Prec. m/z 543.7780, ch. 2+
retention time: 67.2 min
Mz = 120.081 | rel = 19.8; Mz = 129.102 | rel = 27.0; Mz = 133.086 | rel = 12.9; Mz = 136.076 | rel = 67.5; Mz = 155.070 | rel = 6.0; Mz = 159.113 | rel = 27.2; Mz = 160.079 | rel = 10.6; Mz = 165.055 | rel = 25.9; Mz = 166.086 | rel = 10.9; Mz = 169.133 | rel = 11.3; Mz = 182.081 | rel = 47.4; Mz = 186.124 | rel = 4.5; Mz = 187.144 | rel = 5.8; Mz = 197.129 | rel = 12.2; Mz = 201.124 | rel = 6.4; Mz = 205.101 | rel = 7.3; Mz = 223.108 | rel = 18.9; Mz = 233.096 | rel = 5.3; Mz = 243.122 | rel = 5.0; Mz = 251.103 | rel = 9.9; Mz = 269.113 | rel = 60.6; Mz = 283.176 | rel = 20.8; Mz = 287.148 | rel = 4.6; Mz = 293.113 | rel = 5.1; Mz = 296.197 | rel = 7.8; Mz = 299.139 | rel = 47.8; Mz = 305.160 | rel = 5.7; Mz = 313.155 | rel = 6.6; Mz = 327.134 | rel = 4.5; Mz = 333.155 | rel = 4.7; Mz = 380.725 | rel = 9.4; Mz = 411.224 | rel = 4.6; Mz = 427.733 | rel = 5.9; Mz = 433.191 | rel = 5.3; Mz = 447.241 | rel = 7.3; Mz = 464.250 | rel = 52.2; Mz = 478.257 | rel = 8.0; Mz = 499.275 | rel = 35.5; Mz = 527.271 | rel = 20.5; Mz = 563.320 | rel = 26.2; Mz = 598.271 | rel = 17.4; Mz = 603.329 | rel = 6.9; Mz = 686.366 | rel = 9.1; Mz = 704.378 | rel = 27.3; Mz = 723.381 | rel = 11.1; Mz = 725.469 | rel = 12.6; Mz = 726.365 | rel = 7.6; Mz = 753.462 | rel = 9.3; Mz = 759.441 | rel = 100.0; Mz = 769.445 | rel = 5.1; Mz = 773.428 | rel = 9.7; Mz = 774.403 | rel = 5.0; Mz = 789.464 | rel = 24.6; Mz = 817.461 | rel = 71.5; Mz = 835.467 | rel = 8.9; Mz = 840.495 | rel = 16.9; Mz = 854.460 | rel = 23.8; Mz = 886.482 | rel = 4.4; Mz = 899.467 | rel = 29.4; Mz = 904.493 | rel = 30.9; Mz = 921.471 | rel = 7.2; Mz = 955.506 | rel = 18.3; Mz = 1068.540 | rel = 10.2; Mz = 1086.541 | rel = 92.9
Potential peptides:
  MTKKPGMFF [0.90]
Mods: none | Error: +1.2 ppm | Intensity explained: 11% | Precursor neutral mass: 1085.541 Da | Residues whose order the peaks leave open: P5-M7
Explained peaks:
Mz = 120.081 | rel = 19.8 | ann = imm. F; Mz = 129.102 | rel = 27.0 | ann = ?; Mz = 133.086 | rel = 12.9 | ann = ?; Mz = 136.076 | rel = 67.5 | ann = ?; Mz = 155.070 | rel = 6.0 | ann = ?; Mz = 159.113 | rel = 27.2 | ann = ?; Mz = 160.079 | rel = 10.6 | ann = ?; Mz = 165.055 | rel = 25.9 | ann = ?; Mz = 166.086 | rel = 10.9 | ann = y1; Mz = 169.133 | rel = 11.3 | ann = ?; Mz = 182.081 | rel = 47.4 | ann = ?; Mz = 186.124 | rel = 4.5 | ann = ?; Mz = 187.144 | rel = 5.8 | ann = ?; Mz = 197.129 | rel = 12.2 | ann = ?; Mz = 201.124 | rel = 6.4 | ann = ?; Mz = 205.101 | rel = 7.3 | ann = a2; Mz = 223.108 | rel = 18.9 | ann = ?; Mz = 233.096 | rel = 5.3 | ann = b2; Mz = 243.122 | rel = 5.0 | ann = ?; Mz = 251.103 | rel = 9.9 | ann = ?; Mz = 269.113 | rel = 60.6 | ann = ?; Mz = 283.176 | rel = 20.8 | ann = ?; Mz = 287.148 | rel = 4.6 | ann = ?; Mz = 293.113 | rel = 5.1 | ann = ?; Mz = 296.197 | rel = 7.8 | ann = ?; Mz = 299.139 | rel = 47.8 | ann = ?; Mz = 305.160 | rel = 5.7 | ann = ?; Mz = 313.155 | rel = 6.6 | ann = y2; Mz = 327.134 | rel = 4.5 | ann = ?; Mz = 333.155 | rel = 4.7 | ann = ?; Mz = 380.725 | rel = 9.4 | ann = ?; Mz = 411.224 | rel = 4.6 | ann = ?; Mz = 427.733 | rel = 5.9 | ann = y7²⁺; Mz = 433.191 | rel = 5.3 | ann = ?; Mz = 447.241 | rel = 7.3 | ann = ?; Mz = 464.250 | rel = 52.2 | ann = ?; Mz = 478.257 | rel = 8.0 | ann = y8²⁺; Mz = 499.275 | rel = 35.5 | ann = ?; Mz = 527.271 | rel = 20.5 | ann = ?; Mz = 563.320 | rel = 26.2 | ann = ?; Mz = 598.271 | rel = 17.4 | ann = y5; Mz = 603.329 | rel = 6.9 | ann = ?; Mz = 686.366 | rel = 9.1 | ann = ?; Mz = 704.378 | rel = 27.3 | ann = ?; Mz = 723.381 | rel = 11.1 | ann = ?; Mz = 725.469 | rel = 12.6 | ann = ?; Mz = 726.365 | rel = 7.6 | ann = y6; Mz = 753.462 | rel = 9.3 | ann = ?; Mz = 759.441 | rel = 100.0 | ann = ?; Mz = 769.445 | rel = 5.1 | ann = ?; Mz = 773.428 | rel = 9.7 | ann = ?; Mz = 774.403 | rel = 5.0 | ann = b7; Mz = 789.464 | rel = 24.6 | ann = ?; Mz = 817.461 | rel = 71.5 | ann = ?; Mz = 835.467 | rel = 8.9 | ann = ?; Mz = 840.495 | rel = 16.9 | ann = ?; Mz = 854.460 | rel = 23.8 | ann = y7; Mz = 886.482 | rel = 4.4 | ann = ?; Mz = 899.467 | rel = 29.4 | ann = ?; Mz = 904.493 | rel = 30.9 | ann = ?; Mz = 921.471 | rel = 7.2 | ann = b8; Mz = 955.506 | rel = 18.3 | ann = y8; Mz = 1068.540 | rel = 10.2 | ann = ?; Mz = 1086.541 | rel = 92.9 | ann = ?
Looks chimeric with: SVM(ox)RLTISY, 2+, precursor 543.29. Ions: y1 182.081, y2 269.113, b5 603.329, b6 704.378, b7 817.461, y7 899.467, b8 904.493

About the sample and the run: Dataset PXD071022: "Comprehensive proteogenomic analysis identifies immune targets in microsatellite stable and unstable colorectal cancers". The biological source of the sample is Homo sapiens. The sample: material: primary tumor tissue (colon); clinical group: colorectal adenocarcinoma; extract: HLA class I peptides (W6/32 immunoprecipitation). The peptides were analyzed without enzymatic digestion. MS instrument: Orbitrap Ascend.